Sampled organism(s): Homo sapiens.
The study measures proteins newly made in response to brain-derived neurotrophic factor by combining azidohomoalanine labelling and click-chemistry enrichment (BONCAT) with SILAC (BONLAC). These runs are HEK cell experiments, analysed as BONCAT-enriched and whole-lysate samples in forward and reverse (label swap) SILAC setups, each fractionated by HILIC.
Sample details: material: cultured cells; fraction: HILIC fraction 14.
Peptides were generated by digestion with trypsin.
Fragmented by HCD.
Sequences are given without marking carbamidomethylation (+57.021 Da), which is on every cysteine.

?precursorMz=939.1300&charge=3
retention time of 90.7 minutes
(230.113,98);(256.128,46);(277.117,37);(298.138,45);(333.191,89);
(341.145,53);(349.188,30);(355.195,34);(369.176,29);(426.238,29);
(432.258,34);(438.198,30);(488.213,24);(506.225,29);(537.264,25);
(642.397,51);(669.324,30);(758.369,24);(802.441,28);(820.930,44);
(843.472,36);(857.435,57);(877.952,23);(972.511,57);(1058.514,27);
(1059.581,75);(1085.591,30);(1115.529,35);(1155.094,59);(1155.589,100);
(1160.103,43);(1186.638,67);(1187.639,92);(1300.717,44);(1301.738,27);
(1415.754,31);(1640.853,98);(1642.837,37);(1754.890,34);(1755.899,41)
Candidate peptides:
  TGAFEPAEASVN(deam)PQDLQGSLQELKER - 0.65
  TGAFEPAEASVNPQDLQGSLQELKER as its M+1 isotope - 0.25
The extra dalton could be deamidation or an isotope peak.
Measured neutral mass: 2814.368 Da
Peak labels (first sequence):
| m/z | ion |
|---|---|
| 432.258 | y3 |
| 802.441 | y6 |
| 1059.581 | y9 |
| 1187.639 | y10 |
| 1300.717 | y11 |
| 1415.754 | y12 |
| 1640.853 | y14 |
| 820.930 | y14^2+ |
| 1755.899 | y15 |
| 1155.589 | y21^2+ |
| 230.113 | b3 |
| 506.225 | b5 |
| 488.213 | b5-H2O |
| 277.117 | FE internal |
| 298.138 | EPA internal |
| 341.145 | N(deam)PQ internal |
| 369.176 | PAEA internal |